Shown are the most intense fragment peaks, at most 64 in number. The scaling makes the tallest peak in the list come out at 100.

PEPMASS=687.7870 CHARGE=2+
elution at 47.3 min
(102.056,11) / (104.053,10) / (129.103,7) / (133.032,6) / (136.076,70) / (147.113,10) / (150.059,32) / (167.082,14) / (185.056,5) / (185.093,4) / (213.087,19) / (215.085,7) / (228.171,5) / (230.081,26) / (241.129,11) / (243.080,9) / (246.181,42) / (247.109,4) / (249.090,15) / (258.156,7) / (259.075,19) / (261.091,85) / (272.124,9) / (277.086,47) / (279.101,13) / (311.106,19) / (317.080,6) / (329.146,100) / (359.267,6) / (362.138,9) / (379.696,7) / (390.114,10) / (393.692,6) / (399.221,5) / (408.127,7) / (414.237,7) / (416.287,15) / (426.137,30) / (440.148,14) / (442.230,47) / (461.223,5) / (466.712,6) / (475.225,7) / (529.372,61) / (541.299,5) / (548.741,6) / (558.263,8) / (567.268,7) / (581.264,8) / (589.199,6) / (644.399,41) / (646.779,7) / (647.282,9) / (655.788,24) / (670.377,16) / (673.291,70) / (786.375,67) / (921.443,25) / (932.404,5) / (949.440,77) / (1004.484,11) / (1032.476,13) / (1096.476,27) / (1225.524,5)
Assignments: 150.06 y1 | 279.10 y2 | 426.14 y3 | 589.20 y4 | 258.16 b2 | 558.26 b5 | 673.29 b6 | 786.38 b7 | 393.69 b7++ | 949.44 b8 | 475.23 b8++ | 1096.48 b9 | 548.74 b9++ | 1225.52 b10 | 261.09 y2-H2O | 362.14 y3-CH4SO | 408.13 y3-H2O | 241.13 b2-NH3 | 932.40 b8-NH3 | 466.71 b8-NH3++ | 1032.48 b9-CH4SO | 921.44 a8 | 655.79 precursor-CH4SO++ | 249.09 M[+15.9949]E-CO internal | 259.08 M[+15.9949]E-H2O internal | 277.09 M[+15.9949]E internal | 311.11 YM[+15.9949] internal | 440.15 YM[+15.9949]E internal | 102.06 E immonium | 104.05 M immonium | 136.08 Y immonium
Top candidate: TREGNDLYM[+15.9949]EM
Probability correct: 0.99
Other candidates: none
Mods: oxidation on M9
Formula: C55H87N15O22S2
Calculated monoisotopic mass: 1373.5592 Da
Mass error: +0.2 ppm
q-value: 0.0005
Protein: ATP synthase subunit beta, chloroplastic (atpB, P06284)
Protein positions: 204-214
Organism: Marchantia polymorpha
Observed mass: 1373.559 Da
Order not fixed by the main ion series: T1-R2, E3-N5

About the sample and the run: Origin (species): Marchantia polymorpha. The peptides come from proteins digested with trypsin. The mass spectrometer used was Q Exactive, with HCD as the fragmentation method.